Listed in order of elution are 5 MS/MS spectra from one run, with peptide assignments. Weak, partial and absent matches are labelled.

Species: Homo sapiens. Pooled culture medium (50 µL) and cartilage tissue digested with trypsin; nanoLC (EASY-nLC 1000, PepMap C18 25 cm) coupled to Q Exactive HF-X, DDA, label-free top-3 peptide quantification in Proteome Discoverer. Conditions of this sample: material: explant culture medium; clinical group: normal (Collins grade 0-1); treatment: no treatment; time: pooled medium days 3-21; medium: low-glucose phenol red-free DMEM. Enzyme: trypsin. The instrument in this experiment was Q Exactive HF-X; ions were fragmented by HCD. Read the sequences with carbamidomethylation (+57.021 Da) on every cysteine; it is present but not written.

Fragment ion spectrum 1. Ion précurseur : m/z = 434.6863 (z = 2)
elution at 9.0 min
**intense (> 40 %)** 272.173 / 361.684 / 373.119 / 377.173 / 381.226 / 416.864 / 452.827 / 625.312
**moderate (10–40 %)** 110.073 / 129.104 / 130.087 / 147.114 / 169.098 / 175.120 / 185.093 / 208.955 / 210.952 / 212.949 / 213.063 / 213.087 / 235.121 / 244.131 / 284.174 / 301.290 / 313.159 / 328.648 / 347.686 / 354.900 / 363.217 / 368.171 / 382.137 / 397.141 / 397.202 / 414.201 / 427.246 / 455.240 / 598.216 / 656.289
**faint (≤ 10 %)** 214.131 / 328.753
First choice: DPCDPHK
Probability: 99%
Theoretical neutral mass: 867.3545 Da; Share of listed intensity explained: 35%; Neutral mass: 867.358 Da
Identified fragments:
| m/z | ion |
|---|---|
| 147.114 | y1 |
| 284.174 | y2 |
| 381.226 | y3 |
| 656.289 | y5 |
| 328.648 | y5(2+) |
| 377.173 | y6(2+) |
| 213.087 | b2 |
| 373.119 | b3 |
| 129.104 | y1-H2O |
| 130.087 | y1-NH3 |
| 363.217 | y3-H2O |
| 368.171 | y6-H2O(2+) |
| 185.093 | a2 |
| 110.073 | imm H |

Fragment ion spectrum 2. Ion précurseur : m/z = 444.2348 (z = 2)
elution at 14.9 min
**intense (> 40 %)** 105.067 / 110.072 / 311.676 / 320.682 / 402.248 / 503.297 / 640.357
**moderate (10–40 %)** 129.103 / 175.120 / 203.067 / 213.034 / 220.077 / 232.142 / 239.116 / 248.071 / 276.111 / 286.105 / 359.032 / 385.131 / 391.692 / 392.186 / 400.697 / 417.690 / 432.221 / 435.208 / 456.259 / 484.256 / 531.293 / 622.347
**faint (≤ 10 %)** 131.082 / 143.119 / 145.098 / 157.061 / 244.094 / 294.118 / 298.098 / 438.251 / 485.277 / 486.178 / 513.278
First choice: ENIVQER
Probability: 85%
Competing matches: other, probability 15%
Theoretical neutral mass: 886.4508 Da; Share of listed intensity explained: 7%; Neutral mass: 886.455 Da
Identified fragments:
| m/z | ion |
|---|---|
| 175.120 | y1 |
| 432.221 | y3 |
| 531.293 | y4 |
| 244.094 | b2 |
| 513.278 | y4-H2O |

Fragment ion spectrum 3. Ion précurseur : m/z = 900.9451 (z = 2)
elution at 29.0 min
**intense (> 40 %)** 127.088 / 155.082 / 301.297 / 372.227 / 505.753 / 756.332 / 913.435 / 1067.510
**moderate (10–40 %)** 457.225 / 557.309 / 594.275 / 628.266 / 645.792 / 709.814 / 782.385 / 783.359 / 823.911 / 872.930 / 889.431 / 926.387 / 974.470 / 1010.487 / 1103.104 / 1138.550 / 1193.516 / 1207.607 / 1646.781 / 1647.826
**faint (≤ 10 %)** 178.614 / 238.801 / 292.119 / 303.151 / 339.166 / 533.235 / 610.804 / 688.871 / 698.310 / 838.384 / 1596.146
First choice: GPPGPMGPP(ox)GLAGPPGESGR
Probability: 35%
Competing matches: other, probability 65%
Neutral mass: 1799.876 Da
Identified fragments:
| m/z | ion |
|---|---|
| 1207.607 | y13 |
| 698.310 | y15(2+) |
| 1646.781 | y18 |
| 823.911 | y18(2+) |
| 155.082 | b2 |
| 594.275 | b7 |
| 974.470 | b11 |
| 127.088 | a2 |

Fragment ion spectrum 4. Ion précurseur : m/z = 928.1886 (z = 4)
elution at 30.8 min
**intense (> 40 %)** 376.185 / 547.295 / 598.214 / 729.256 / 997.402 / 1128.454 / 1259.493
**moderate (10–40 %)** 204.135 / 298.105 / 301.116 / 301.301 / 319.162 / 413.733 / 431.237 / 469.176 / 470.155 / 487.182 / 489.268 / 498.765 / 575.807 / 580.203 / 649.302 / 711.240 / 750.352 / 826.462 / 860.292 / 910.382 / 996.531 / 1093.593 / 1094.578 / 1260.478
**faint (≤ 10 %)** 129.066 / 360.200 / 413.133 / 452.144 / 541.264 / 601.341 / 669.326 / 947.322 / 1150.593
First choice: AGEP(ox)GLQGPAGPP(ox)GEKGEP(ox)GDDGPSGAEGPP(ox)GPQGLAGQR
Probability: 30%
Competing matches: other, probability 70%
Neutral mass: 3708.725 Da
Identified fragments:
| m/z | ion |
|---|---|
| 360.200 | y3 |
| 431.237 | y4 |
| 601.341 | y6 |
| 826.462 | y8 |
| 413.733 | y8(2+) |
| 996.531 | y10 |
| 498.765 | y10(2+) |
| 1093.593 | y11 |
| 547.295 | y11(2+) |
| 1150.593 | y12 |
| 575.807 | y12(2+) |
| 129.066 | b2 |
| 541.264 | b6 |
| 669.326 | b7 |
| 1094.578 | y11 iso1 |

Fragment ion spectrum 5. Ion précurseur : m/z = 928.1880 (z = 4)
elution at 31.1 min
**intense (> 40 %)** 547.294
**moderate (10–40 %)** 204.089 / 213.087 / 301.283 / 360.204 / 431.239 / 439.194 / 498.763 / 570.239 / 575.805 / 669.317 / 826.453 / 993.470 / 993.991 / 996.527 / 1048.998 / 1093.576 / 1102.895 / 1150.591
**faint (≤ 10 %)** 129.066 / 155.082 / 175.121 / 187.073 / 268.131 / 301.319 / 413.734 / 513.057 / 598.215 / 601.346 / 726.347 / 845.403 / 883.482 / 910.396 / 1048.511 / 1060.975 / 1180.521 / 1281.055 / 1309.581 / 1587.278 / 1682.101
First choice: AGEP(ox)GLQGPAGPP(ox)GEKGEP(ox)GDDGPSGAEGPP(ox)GPQGLAGQR
Probability: 25%
Competing matches: other, probability 75%
Neutral mass: 3708.723 Da
Identified fragments:
| m/z | ion |
|---|---|
| 175.121 | y1 |
| 360.204 | y3 |
| 431.239 | y4 |
| 601.346 | y6 |
| 826.453 | y8 |
| 413.734 | y8(2+) |
| 883.482 | y9 |
| 996.527 | y10 |
| 498.763 | y10(2+) |
| 1093.576 | y11 |
| 547.294 | y11(2+) |
| 1150.591 | y12 |
| 575.805 | y12(2+) |
| 129.066 | b2 |
| 669.317 | b7 |
| 726.347 | b8 |
| 1048.511 | b12 |
| 1180.521 | b26(2+) |
| 155.082 | int GP |
| 187.073 | int GE |
| 268.131 | int GPP(ox) |